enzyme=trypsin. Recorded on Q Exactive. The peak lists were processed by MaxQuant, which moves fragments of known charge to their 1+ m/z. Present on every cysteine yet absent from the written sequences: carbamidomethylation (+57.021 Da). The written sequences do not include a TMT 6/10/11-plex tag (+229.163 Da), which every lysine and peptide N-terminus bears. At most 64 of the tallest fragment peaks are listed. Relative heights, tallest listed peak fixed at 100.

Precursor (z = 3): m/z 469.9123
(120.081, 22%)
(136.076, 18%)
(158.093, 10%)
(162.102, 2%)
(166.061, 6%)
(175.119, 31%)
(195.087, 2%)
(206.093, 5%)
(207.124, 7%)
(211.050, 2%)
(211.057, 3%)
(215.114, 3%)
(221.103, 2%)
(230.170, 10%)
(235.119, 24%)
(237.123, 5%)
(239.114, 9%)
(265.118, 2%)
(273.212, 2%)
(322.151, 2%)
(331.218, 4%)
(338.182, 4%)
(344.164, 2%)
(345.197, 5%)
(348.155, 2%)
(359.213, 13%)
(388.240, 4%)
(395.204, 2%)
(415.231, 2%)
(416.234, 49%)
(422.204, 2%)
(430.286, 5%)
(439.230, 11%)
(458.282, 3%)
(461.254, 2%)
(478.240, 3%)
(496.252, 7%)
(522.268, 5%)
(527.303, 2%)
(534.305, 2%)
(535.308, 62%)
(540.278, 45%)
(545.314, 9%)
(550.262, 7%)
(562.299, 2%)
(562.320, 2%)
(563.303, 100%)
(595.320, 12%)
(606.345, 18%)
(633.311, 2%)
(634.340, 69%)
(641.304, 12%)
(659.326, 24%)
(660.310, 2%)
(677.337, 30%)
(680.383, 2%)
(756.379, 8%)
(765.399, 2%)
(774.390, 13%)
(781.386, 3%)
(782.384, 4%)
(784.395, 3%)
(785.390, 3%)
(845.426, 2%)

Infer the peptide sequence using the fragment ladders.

The precursor ion at m/z 469.9123 carries charge 3+, so its neutral mass is 1406.715 Da.

We read the y series from the C-terminus, starting from water plus a proton (19.018):
y1 175.119: +156.101 = R
y2 338.182: +163.063 = Y
y3 439.230: +101.048 = T
y4 540.278: +101.048 = T
y5 677.337: +137.059 = H
y6 774.390: +97.053 = P
y7 845.426: +71.036 = A
MH+ minus the last y ion: 562.30 = possibly F + W, or M(+15.99) + W, after taking off the terminal +229.16 (order not shown)

b ladder from the N-terminus, baseline proton = 1.007:
b1 359.213: +358.206 = E with the terminal +229.16
b2 416.234: +57.021 = G
b3 563.303: +147.069 = F
b4 634.340: +71.037 = A

The assignment is EGFAPHTTYR, and calculation gives its mass as 1406.715 Da.

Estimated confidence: confident, 99%
Interpreted peaks: 175.119: y1 +R, 338.182: y2 +Y, 439.230: y3 +T, 540.278: y4 +T, 677.337: y5 +H, 774.390: y6 +P, 845.426: y7 +A, 359.213: b1 +E, 416.234: b2 +G, 563.303: b3 +F, 634.340: b4 +A, 158.093: y1-NH3, 422.204: y3-NH3, 522.268: y4-H2O, 659.326: y5-H2O, 660.310: y5-NH3, 756.379: y6-H2O, 331.218: a1, 388.240: a2, 535.308: a3, 606.345: a4, 207.124: int. PH-CO, 221.103: int. HT-H2O, 235.119: int. PH, 237.123: int. TY-CO, 239.114: int. HT, 265.118: int. TY, 120.081: F immonium, 136.076: Y immonium, 230.170: whole tag